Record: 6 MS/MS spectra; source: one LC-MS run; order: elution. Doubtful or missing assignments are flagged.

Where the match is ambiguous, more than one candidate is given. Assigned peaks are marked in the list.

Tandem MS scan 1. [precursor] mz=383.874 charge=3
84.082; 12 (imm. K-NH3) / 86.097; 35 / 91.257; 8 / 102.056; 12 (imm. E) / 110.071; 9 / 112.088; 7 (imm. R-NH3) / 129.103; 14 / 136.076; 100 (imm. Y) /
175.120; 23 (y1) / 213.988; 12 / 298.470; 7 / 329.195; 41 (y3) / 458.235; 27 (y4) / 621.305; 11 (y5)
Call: MKAVVYEGPR (90%)

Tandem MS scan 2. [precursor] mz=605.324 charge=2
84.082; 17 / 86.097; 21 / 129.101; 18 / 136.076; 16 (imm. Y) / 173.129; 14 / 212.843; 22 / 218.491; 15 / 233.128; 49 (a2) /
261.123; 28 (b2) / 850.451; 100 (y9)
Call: YPVPPRGPQAAG (60%) / other (40%)

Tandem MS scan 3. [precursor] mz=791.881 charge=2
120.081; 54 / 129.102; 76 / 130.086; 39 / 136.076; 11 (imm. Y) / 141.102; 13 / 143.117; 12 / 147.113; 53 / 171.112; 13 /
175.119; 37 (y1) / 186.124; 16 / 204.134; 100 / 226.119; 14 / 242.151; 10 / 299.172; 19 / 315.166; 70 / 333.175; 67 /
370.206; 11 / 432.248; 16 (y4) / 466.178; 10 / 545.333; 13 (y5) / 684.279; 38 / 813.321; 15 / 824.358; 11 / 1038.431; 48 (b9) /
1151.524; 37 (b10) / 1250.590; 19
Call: SATELEEDYLGVTR (60%) / other (40%)

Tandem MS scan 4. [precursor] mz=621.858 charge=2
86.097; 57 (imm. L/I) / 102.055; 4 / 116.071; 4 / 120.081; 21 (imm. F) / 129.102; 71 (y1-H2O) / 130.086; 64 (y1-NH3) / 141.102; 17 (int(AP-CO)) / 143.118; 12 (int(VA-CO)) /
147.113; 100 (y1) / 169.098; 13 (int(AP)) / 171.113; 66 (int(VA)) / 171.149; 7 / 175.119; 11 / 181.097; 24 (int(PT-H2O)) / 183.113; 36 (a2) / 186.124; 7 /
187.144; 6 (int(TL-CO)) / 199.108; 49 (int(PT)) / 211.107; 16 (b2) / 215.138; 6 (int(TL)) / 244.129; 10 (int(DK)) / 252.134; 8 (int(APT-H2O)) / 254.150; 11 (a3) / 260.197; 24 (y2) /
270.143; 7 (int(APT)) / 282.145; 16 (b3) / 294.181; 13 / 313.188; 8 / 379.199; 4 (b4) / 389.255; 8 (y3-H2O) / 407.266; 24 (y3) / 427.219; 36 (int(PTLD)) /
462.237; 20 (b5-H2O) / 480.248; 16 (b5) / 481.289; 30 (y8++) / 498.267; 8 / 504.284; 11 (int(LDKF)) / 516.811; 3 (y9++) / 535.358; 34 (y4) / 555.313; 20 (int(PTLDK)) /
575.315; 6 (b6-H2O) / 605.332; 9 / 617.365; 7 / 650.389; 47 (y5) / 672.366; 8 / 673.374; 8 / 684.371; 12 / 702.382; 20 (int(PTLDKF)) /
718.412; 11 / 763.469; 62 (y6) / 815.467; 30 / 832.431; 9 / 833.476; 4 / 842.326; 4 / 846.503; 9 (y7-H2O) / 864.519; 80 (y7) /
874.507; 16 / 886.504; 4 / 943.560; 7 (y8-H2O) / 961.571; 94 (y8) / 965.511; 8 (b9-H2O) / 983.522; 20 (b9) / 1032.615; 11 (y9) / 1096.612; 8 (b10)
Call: (pyro)-QVAPTLDKFLK (99%)

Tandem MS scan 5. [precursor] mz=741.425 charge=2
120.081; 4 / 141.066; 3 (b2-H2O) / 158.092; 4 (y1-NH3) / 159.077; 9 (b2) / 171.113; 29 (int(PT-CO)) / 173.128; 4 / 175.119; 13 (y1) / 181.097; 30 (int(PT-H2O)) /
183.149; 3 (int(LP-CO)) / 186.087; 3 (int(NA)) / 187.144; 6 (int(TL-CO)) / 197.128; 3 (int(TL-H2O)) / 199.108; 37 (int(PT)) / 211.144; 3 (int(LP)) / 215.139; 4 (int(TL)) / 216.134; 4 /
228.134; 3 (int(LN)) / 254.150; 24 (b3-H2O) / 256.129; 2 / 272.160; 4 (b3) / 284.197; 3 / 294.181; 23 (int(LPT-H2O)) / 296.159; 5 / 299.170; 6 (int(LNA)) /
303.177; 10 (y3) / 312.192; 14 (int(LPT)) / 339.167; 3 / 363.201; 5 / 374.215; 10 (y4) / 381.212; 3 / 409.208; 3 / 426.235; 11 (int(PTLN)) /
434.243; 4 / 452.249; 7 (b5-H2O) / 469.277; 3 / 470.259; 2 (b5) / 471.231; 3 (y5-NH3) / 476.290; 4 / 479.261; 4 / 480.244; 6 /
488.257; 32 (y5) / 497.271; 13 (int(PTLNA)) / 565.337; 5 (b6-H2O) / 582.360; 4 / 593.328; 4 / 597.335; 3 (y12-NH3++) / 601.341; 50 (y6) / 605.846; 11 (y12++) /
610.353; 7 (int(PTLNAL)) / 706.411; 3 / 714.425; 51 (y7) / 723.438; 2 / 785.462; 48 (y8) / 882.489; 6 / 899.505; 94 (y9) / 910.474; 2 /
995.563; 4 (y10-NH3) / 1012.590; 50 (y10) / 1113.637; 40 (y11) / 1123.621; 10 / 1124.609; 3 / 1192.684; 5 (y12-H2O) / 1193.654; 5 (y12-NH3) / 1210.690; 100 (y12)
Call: ASLPTLNALINAGAR (99%)

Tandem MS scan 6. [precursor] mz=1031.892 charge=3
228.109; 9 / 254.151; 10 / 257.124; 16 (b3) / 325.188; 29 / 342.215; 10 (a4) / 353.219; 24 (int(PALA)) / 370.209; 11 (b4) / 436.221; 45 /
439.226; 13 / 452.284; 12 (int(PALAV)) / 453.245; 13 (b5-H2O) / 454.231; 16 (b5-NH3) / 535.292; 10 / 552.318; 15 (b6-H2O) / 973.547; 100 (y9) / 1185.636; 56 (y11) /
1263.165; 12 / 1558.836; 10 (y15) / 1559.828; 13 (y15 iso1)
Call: QAGLTVPALAVTAENVSASKPDPEGFLLAAR (60%) / other (40%)

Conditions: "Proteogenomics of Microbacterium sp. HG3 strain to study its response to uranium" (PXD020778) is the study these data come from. Source organism: Microbacterium sp. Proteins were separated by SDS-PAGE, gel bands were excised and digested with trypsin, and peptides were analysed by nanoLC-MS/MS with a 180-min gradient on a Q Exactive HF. Sample details: strain: HG3. The enzyme used for digestion was trypsin. What were the spectra measured on? Q Exactive HF.